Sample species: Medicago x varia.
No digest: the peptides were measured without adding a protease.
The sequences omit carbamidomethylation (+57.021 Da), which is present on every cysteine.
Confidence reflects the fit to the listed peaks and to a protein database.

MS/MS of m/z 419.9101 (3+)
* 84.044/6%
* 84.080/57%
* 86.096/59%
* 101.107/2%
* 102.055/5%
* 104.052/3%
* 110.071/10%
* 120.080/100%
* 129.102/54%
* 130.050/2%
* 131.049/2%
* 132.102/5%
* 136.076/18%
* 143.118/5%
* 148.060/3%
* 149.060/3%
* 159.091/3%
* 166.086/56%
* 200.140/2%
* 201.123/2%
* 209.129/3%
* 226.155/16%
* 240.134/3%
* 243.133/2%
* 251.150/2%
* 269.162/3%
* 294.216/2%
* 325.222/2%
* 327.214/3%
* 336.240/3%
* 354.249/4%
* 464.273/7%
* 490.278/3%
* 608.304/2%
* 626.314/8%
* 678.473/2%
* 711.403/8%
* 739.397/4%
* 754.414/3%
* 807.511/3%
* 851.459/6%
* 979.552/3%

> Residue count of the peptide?
Number of residues: 11.

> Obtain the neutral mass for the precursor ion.
Multiplying (m/z − 1.00728) by 3 gives a neutral mass of 1256.708 Da.

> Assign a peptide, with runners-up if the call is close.
1. KPKPKVEDGIF (prob. 0.99)

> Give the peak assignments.
imm E-H2O	84.044
imm K-NH3	84.080
imm L/I	86.096
a1+	101.107
imm E	102.055
imm F	120.080
y1+	166.086
b2-NH3+	209.129
b2+	226.155
internal PKV	325.222
b3-H2O+	336.240
b3+	354.249
b9++	490.278
internal PKVEDG	626.314
b6+	678.473
b7+	807.511
b9+	979.552

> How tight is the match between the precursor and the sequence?
Theoretical m/z 419.9116; mass error -3.5 ppm.

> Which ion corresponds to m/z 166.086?
The ion at m/z 166.086 is y1+, corresponding to the last residue (F), charge 1+.

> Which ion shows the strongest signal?
Peak m/z 120.080 -> imm F: the immonium ion of phenylalanine.

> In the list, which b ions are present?
b2, b3, b6, b7 and b9.